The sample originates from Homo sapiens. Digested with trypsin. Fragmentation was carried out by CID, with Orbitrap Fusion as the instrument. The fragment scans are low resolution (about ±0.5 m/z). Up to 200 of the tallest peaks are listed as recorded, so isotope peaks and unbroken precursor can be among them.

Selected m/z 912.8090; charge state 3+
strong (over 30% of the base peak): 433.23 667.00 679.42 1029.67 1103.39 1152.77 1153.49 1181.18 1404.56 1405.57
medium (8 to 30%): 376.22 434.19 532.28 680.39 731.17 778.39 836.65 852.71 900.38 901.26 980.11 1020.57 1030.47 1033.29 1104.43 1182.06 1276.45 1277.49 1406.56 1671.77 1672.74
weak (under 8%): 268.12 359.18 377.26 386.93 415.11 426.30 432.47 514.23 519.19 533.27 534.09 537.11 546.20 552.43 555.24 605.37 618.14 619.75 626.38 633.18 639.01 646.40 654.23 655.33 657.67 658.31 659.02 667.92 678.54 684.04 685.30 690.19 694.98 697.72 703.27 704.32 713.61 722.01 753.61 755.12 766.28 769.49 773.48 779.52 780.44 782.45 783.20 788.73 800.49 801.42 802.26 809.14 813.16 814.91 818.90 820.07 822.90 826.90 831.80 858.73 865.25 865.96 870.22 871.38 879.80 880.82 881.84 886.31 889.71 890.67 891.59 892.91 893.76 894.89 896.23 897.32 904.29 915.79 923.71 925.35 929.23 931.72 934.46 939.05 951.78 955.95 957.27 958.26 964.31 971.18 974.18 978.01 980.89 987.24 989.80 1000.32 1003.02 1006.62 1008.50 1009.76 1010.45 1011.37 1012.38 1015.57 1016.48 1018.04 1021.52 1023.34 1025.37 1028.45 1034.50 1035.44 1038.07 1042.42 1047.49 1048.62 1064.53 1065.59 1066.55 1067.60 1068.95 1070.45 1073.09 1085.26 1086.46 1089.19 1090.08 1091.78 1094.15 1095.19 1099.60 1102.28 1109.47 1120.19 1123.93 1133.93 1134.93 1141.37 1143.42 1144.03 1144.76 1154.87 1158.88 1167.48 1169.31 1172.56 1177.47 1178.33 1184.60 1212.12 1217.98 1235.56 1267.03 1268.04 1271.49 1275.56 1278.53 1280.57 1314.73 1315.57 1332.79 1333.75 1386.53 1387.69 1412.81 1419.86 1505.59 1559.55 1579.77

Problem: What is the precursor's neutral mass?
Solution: It comes to 2735.405 Da, via (m/z − 1.00728) × 3.

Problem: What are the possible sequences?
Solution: YGGPPPDSVYSGVQPGIGTEVFVGK(+229.16) - 0.99

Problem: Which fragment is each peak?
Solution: 376.22 y1+ | 433.23 y2+ | 532.28 y3+ | 679.42 y4+ | 778.39 y5+ | 1065.59 y8+ | 1332.79 y11+ | 667.00 y11++ | 731.17 y12++ | 852.71 y15++ | 1033.29 b10+ | 1177.47 b12+ | 1276.45 b13+ | 1404.56 b14+ | 1671.77 b17+ | 836.65 b17++ | 980.11 b20++ | 1029.67 b21++ | 1103.39 b22++ | 1152.77 b23++ | 1181.18 b24++ | 1386.53 b14-H2O+ | 1020.57 b21-H2O++ | 377.26 y1+ M+1 | 434.19 y2+ M+1 | 680.39 y4+ M+1 | 779.52 y5+ M+1 | 1066.55 y8+ M+1 | 1178.33 b12+ M+1 | 1277.49 b13+ M+1 | 1333.75 y11+ M+1 | 1387.69 b14-H2O+ M+1 | 1405.57 b14+ M+1

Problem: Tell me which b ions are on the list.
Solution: b10, b12, b13, b14, b17, b20, b21, b22, b23 and b24.

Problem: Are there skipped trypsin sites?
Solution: Zero missed sites.

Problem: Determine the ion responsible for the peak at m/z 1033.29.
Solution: m/z 1033.29 is assigned as b10+, that is, the first 10 residues (YGGPPPDSVY), charge 1+.

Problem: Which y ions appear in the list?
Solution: y1, y2, y3, y4, y5, y8, y11, y12 and y15.